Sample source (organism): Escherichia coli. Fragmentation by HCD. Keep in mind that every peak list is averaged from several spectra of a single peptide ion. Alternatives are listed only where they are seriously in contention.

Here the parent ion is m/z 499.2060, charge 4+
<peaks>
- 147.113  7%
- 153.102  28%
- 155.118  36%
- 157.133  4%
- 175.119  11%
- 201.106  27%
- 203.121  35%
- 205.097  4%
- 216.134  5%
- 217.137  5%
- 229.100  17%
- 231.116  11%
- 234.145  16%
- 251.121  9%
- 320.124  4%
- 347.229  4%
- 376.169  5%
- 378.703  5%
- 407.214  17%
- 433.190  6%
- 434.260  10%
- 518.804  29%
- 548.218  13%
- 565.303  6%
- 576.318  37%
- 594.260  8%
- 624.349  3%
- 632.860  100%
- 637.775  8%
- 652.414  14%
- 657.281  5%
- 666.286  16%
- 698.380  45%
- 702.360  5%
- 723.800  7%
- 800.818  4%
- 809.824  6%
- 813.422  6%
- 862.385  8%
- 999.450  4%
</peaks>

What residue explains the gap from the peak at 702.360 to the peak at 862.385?
A residue mass of 160.031, that of cysteine (C) with carbamidomethylation, matches the observed gap of 160.025.

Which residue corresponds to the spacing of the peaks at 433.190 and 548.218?
The distance between the peaks is 115.028, which fits the residue mass of aspartate (D), 115.027.

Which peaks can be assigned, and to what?
- y1, 147.113
- y2, 234.145
- y3, 347.229
- y4, 434.260
- y5, 565.303
- y6, 702.360
- y7, 862.385
- y8, 999.450
- y10^2+, 594.260
- y11^2+, 637.775
- y12^2+, 666.286
- y13^2+, 723.800
- y15^2+, 809.824
- b2, 229.100
- b3, 376.169
- b4, 433.190
- b5, 548.218
- y2-H2O, 216.134
- y12-H2O^2+, 657.281
- y15-H2O^2+, 800.818
- a2, 201.106
- internal-FGD, 320.124

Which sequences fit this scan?
PMFGDN(+0.98)GSGMHC(+57.02)HMSLSK
Probability: 99%

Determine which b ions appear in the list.
b2, b3, b4 and b5.